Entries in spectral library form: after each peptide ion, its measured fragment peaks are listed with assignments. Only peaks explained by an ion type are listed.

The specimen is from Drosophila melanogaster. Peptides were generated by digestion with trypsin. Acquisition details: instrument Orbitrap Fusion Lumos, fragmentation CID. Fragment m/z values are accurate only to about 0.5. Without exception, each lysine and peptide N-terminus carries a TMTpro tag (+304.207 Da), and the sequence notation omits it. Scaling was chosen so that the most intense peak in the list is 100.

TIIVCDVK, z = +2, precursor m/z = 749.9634
406.40[2] "b1"; 451.44[4] "y1"
519.45[3] "b2"; 550.51[9] "y2"
632.59[5] "b3"; 665.50[1] "y3"
741.16[100] "precursor-H2O^2"; 768.51[4] "y4"
834.57[1] "b5"; 867.64[6] "y5"
949.58[10] "b6"; 980.65[4] "y6"
1048.66[3] "b7"; 1093.74[4] "y7"
Confidence: 0.99

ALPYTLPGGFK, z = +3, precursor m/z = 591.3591
405.37[100] "y5^2"; 416.78[11] "b5-H2O^2"
425.87[9] "b5^2"; 451.38[25] "y1"
452.32[3] "y1 M+1"; 461.86[5] "y6^2"
473.45[50] "b6-H2O^2"; 482.43[17] "b6^2"
530.92[6] "b7^2"; 598.41[14] "y2"
599.41[4] "y2 M+1"; 655.41[6] "y3"
661.47[26] "b10^2"; 712.46[6] "y4"
713.47[3] "y4 M+1"; 749.54[3] "b4"
809.49[44] "y5"; 810.46[13] "y5 M+1"
832.51[6] "b5-H2O"; 850.49[7] "b5"
963.60[56] "b6"; 964.57[22] "b6 M+1"
Confidence: 0.99

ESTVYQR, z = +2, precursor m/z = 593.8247
175.18[11] "y1"; 286.18[8] "y2-NH3"
406.32[6] "a1"; 434.34[43] "b1"
449.23[28] "y3-NH3"; 466.26[10] "y3"
521.25[8] "b2"; 548.26[7] "y4-NH3"
565.28[6] "y4"; 584.95[100] "precursor-H2O^2"
622.31[17] "b3"; 666.43[9] "y5"
703.45[15] "b4-H2O"; 721.38[89] "b4"
722.45[12] "b4 M+1"; 753.37[55] "y6"
754.32[8] "y6 M+1"; 884.47[47] "b5"
885.57[8] "b5 M+1"; 1012.54[52] "b6"
1013.40[15] "b6 M+1"
Confidence: 0.99

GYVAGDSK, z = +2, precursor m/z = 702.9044
362.25[7] "b1"; 451.38[9] "y1"
497.33[7] "a2"; 525.34[26] "b2"
538.39[100] "y2"; 539.39[8] "y2 M+1"
596.40[5] "a3"; 624.42[37] "b3"
625.33[5] "b3 M+1"; 653.43[6] "y3"
693.96[41] "precursor-H2O^2"; 695.41[28] "b4"
696.58[6] "b4 M+1"; 710.42[19] "y4"
711.32[4] "y4 M+1"; 752.48[6] "b5"
781.48[33] "y5"; 782.43[6] "y5 M+1"
867.48[84] "b6"; 868.48[16] "b6 M+1"
880.50[21] "y6"; 881.52[4] "y6 M+1"
954.50[5] "b7"; 1043.60[10] "y7"
Confidence: 0.99